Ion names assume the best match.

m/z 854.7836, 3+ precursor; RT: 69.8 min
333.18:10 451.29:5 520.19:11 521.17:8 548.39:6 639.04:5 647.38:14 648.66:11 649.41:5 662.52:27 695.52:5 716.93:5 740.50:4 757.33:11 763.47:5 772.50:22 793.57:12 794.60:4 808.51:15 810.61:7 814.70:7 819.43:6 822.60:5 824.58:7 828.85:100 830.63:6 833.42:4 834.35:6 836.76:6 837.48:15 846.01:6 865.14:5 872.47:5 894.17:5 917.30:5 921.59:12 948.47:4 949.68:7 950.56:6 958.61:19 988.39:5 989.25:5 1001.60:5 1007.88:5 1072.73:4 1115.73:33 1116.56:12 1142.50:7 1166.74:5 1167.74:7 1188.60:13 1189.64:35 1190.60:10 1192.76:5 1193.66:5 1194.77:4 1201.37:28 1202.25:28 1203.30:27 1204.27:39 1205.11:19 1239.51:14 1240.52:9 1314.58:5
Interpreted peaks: 333.18 is y(3)+ +GTR, 834.35 is y(7)+, 1239.51 is y(10)+ +YEL, 894.17 is y(12)++ +K(tmtpro)D, 958.61 is y(13)++ +E, 1072.73 is y(15)++ +LN(deam), 647.38 is b(3)+ +(tmtpro)-NLN(deam), 662.52 is b(6)++ +EK(tmtpro)D, 808.51 is b(8)++ +YE, 865.14 is b(9)++ +L, 921.59 is b(10)++ +L, 1001.60 is b(11)++ +C(cam), 1115.73 is b(13)++ +LD, 1240.52 is y(10)+ iso1
ID: (tmtpro)-NLN(deam)EK(tmtpro)DYELLC(cam)LDGTR
Confidence: 0.80
Runners-up: (tmtpro)-N(deam)LNEK(tmtpro)DYELLC(cam)LDGTR 0.20
The doubt is over which residue is modified.
Protein: Serotransferrin (TF, P02787)
Protein's organism: Homo sapiens
Neutral mass: 2561.329 Da

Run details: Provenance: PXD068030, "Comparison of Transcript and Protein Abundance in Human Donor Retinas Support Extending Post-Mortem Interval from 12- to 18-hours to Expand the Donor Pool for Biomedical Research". Organism(s): Homo sapiens. Sample conditions: material: retina (macular punch inferior to fovea); mixed in multiplex: post-mortem interval 12 h and 18 h, 7 donors; fraction: high pH fraction 25% acetonitrile. Digested with trypsin. Acquisition: CID on Orbitrap Eclipse. Fragment m/z values are accurate only to about 0.5.